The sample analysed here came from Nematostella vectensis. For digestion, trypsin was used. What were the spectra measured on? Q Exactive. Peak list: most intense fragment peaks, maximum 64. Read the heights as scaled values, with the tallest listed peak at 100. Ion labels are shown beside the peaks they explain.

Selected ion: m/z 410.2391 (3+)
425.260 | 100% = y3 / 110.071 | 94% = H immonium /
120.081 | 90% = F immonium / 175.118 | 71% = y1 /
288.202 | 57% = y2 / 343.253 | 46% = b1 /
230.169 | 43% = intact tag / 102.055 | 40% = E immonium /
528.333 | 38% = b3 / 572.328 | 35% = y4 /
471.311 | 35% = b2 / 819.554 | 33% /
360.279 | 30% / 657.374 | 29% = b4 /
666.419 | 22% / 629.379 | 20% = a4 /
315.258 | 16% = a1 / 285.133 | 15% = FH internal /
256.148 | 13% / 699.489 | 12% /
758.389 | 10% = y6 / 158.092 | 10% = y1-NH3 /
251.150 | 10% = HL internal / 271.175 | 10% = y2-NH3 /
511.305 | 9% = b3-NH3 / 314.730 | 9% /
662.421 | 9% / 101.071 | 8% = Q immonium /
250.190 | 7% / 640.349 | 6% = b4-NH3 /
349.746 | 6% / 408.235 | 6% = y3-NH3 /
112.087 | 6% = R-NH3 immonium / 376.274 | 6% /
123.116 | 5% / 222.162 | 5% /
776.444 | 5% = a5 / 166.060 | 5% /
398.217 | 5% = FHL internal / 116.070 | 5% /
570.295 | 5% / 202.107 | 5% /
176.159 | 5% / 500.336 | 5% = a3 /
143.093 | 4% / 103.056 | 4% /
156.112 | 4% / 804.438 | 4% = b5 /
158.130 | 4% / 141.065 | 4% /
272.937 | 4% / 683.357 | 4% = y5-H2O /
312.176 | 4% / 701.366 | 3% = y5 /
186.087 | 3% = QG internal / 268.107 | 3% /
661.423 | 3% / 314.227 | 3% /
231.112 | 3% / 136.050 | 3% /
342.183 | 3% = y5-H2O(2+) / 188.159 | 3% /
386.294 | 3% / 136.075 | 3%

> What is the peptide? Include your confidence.
1. (tmt)-LQGEFHLR | 0.99

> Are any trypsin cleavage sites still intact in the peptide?
The peptide contains none.